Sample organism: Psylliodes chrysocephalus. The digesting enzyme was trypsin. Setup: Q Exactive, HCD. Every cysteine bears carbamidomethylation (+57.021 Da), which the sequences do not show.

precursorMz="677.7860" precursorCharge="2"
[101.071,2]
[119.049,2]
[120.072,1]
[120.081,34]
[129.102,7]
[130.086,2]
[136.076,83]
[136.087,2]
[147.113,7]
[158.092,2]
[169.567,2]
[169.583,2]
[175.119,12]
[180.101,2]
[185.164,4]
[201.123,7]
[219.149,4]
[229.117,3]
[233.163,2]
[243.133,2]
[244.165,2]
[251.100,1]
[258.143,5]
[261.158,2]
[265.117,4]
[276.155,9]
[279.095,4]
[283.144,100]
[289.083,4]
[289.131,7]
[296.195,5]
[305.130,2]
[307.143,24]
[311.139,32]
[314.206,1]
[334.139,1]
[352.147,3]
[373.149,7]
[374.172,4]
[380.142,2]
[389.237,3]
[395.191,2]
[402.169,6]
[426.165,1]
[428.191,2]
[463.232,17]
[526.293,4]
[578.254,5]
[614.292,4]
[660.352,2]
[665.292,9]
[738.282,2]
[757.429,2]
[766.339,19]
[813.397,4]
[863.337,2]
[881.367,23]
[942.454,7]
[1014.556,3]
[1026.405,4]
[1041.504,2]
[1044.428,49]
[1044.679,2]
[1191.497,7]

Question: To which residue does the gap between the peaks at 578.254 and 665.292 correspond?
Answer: The residue matching the gap of 87.038 is serine (S), residue mass 87.032.

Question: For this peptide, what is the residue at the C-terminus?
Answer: The residue is lysine (K).

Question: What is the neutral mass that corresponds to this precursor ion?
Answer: Applying (m/z − 1.00728) × 2 yields 1353.557 Da.

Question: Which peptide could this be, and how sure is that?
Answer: YFYDTSDGVCK
ID confidence: 0.99

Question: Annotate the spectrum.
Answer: a2+ (283.144) | Imm-Y (136.076) | y9+ (1044.428) | Imm-F (120.081) | b2+ (311.139) | y2+ (307.143) | y8+ (881.367) | y7+ (766.339) | y4+ (463.232) | y6+ (665.292) | y2-H2O+ (289.131) | y1-H2O+ (129.102) | y10+ (1191.497) | y1+ (147.113) | y5+ (578.254) | internal-YD (279.095) | y1-NH3+ (130.086) | internal-YDT (380.142) | internal-FYD (426.165) | internal-YD-CO (251.100)

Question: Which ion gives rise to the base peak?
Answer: The peak at m/z 283.144 belongs to a2+, i.e. the first 2 residues (YF), charge 1+, minus CO.